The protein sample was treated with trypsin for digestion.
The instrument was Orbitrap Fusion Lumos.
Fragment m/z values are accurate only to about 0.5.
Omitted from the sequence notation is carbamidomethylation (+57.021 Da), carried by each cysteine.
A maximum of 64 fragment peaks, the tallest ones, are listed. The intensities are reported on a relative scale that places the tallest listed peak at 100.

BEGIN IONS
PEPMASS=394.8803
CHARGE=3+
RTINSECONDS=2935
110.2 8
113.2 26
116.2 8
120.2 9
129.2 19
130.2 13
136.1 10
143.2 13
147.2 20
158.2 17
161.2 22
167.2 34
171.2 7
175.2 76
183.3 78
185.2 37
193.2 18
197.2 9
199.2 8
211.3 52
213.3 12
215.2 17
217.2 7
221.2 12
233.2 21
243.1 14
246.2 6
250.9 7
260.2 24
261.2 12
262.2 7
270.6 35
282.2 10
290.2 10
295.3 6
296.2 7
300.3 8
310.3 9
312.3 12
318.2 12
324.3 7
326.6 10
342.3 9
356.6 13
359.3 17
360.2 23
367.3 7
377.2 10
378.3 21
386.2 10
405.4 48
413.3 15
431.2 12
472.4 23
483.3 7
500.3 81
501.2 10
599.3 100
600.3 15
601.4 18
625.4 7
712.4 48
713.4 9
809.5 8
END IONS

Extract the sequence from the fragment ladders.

Given a precursor m/z of 394.8803 and a charge of 3+, the neutral mass equals 1181.619 Da.

With water plus a proton (19.018) as the starting point, the y ladder from the C-terminus reads:
y1 175.2: +156.2 = R
y2 312.3: +137.1 = H
y3 413.3: +101.0 = T
y4 500.3: +87.0 = S
y5 599.3: +99.0 = V
y6 712.4: +113.1 = L/I
y7 809.5: +97.1 = P
Last y ion to MH+: 373.1 = an open gap

What the steps support is [373.1]PLVSTHR; they leave the rest open. Leu and Ile weigh the same, so both are written L.

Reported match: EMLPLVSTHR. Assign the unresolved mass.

373.1 Da is EML, whose residues add up to 373.167.
The whole peptide comes to 1181.623 Da, against 1181.619 measured.

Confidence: very high
Assigned peaks:
- 175.2: y1
- 312.3: y2
- 413.3: y3
- 500.3: y4
- 250.9: y4(2+)
- 599.3: y5
- 300.3: y5(2+)
- 712.4: y6
- 356.6: y6(2+)
- 809.5: y7
- 405.4: y7(2+)
- 270.6: y7(3+)
- 342.3: b6(2+)
- 295.3: y2-NH3
- 483.3: y4-NH3
- 243.1: b2-H2O
- 233.2: a2
- 110.2: imm(H)
- 501.2: y4 iso1
- 600.3: y5 iso1
- 713.4: y6 iso1